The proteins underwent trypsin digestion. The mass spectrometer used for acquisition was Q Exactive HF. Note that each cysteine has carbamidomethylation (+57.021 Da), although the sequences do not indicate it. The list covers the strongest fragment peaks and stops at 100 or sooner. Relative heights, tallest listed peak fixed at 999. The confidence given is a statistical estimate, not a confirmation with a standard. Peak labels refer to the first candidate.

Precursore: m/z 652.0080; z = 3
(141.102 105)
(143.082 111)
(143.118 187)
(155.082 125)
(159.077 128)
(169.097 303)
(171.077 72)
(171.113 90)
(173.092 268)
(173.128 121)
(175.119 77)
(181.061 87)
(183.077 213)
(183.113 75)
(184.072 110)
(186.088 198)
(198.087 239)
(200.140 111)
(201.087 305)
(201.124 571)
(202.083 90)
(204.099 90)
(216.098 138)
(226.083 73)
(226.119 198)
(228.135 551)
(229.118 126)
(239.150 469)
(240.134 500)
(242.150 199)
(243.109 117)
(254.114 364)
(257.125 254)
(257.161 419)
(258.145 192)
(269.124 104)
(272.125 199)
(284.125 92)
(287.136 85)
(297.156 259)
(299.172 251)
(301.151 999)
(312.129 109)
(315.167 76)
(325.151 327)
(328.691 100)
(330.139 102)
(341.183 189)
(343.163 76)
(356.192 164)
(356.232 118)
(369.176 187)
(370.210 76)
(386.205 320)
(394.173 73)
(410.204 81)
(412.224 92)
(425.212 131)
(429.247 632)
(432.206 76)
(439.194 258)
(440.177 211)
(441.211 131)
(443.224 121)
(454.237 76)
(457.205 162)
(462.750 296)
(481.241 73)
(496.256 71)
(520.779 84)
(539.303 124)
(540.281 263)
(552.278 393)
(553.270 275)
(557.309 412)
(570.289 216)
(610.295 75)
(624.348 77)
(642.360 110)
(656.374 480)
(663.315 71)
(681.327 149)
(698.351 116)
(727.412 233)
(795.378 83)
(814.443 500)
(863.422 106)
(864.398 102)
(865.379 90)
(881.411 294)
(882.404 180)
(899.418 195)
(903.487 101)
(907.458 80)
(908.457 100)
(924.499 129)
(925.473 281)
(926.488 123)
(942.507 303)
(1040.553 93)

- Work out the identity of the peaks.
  {"301.15": "y3+", "429.25": "y4+", "201.12": "int SI", "228.14": "int NL", "814.44": "y8+", "240.13": "int SAV-H2O", "656.37": "y6+", "257.16": "int QK", "557.31": "y5+", "552.28": "b6-H2O+", "254.11": "b3-H2O+", "325.15": "b4-H2O+", "386.21": "int QSAV", "201.09": "b2+", "942.51": "y9+", "169.10": "int PA", "462.75": "y9-H2O++", "881.41": "b9-H2O+", "925.47": "y9-NH3+", "173.09": "a2+", "540.28": "y5-NH3+", "439.19": "b5-H2O+", "257.13": "int AAN", "299.17": "int ANL", "198.09": "int QS-H2O", "727.41": "y7+", "570.29": "b6+", "183.08": "b2-H2O+", "440.18": "b5-NH3+", "242.15": "int LQ", "272.13": "b3+", "186.09": "y2-H2O+", "899.42": "b9+", "258.15": "int SAV", "143.12": "int AV-CO", "882.40": "b9-NH3+", "356.19": "int NLQ", "457.21": "b5+", "681.33": "b7-NH3+", "216.10": "int QS", "924.50": "y9-H2O+", "159.08": "int SA", "443.22": "int LQNS", "173.13": "int SI-CO", "356.23": "int VQK", "243.11": "int QN", "698.35": "b7+", "200.14": "int NL-CO", "143.08": "int AA", "184.07": "int NS-H2O", "312.13": "int QNS-H2O", "141.10": "int PA-CO", "269.12": "int QSA-H2O", "330.14": "int QNS", "328.69": "y6++", "412.22": "y4-NH3+", "284.13": "y3-NH3+", "202.08": "int NS", "204.10": "y2+", "171.11": "int AV", "287.14": "int QSA", "315.17": "a4+", "343.16": "b4+", "370.21": "int AANL", "183.11": "int SI-H2O"}

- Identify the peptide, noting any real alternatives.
  EAAANLQNSIQSAVQKPAN
Match probability: 0.99